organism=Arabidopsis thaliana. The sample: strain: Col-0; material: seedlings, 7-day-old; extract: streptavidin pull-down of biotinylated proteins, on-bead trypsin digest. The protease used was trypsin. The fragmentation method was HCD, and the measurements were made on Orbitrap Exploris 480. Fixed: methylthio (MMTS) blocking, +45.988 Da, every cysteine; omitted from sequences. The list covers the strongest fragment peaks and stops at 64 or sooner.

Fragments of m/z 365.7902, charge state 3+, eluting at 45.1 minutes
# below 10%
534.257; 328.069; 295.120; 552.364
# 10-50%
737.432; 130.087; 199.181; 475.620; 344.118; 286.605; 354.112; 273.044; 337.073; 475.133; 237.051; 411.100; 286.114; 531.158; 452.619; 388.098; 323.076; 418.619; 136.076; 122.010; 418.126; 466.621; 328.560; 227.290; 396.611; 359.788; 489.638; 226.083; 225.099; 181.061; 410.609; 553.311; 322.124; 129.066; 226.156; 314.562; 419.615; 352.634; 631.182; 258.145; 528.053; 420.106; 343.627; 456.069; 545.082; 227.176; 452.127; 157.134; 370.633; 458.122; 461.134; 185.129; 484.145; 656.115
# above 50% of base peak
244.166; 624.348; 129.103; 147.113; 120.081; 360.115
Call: QNCDQFEK, carrying a calcium ion in place of two protons (+37.947 Da) at an undetermined site
P(correct): 90%
Lower-ranked matches: none
Peak identities:
y1-H2O	129.10
y1	147.11
immonium F	120.08
p-NH3+++	360.12
y1-NH3	130.09
y5-NH3++	344.12
y6-NH3++	418.62
y6-H2O++	418.13
p-H2O+++	359.79
b2-NH3	226.08
b2-H2O	225.10
y5++	352.63
y2-H2O	258.15
b4-NH3	528.05
y5-H2O++	343.63
b4	545.08
y7++	484.15
b5-NH3	656.12
y4-NH3	534.26